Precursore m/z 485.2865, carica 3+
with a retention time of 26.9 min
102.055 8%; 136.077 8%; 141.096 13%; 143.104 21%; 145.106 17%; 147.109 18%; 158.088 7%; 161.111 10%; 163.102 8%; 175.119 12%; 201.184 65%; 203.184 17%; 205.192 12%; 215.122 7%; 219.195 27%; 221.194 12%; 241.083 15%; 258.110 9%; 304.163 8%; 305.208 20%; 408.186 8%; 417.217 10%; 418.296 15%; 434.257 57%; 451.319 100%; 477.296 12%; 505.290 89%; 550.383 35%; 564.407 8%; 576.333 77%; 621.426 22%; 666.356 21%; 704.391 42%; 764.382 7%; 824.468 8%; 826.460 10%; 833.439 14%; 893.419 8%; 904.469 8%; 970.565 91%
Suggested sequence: [iTRAQ8plex]-EAAQEAVK[iTRAQ8plex] 99%
Modifications: an iTRAQ 8-plex tag on the N-terminus and an iTRAQ 8-plex tag on K8 | Elemental formula: C49[13C]14H108N16[15N]2O20 | Calculated mass: 1452.8398 Da | Explained intensity: 49% | Order not fixed by the main ion series: none
Annotated peaks:
102.055 8% immonium E; 136.077 8% n/a; 141.096 13% n/a; 143.104 21% n/a; 145.106 17% n/a; 147.109 18% n/a; 158.088 7% n/a; 161.111 10% n/a; 163.102 8% n/a; 175.119 12% n/a; 201.184 65% n/a; 203.184 17% n/a; 205.192 12% n/a; 215.122 7% n/a; 219.195 27% n/a; 221.194 12% n/a; 241.083 15% n/a; 258.110 9% int(QE); 304.163 8% n/a; 305.208 20% n/a; 408.186 8% n/a; 417.217 10% n/a; 418.296 15% n/a; 434.257 57% b1; 451.319 100% y1; 477.296 12% a2; 505.290 89% b2; 550.383 35% y2; 564.407 8% n/a; 576.333 77% b3; 621.426 22% y3; 666.356 21% n/a; 704.391 42% b4; 764.382 7% n/a; 824.468 8% n/a; 826.460 10% n/a; 833.439 14% b5; 893.419 8% n/a; 904.469 8% b6; 970.565 91% n/a

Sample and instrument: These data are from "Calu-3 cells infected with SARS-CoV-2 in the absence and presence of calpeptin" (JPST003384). This one is from Homo sapiens. The sample: strain: Calu-3; material: cells. Digested with trypsin. Data acquired on TripleTOF 5600.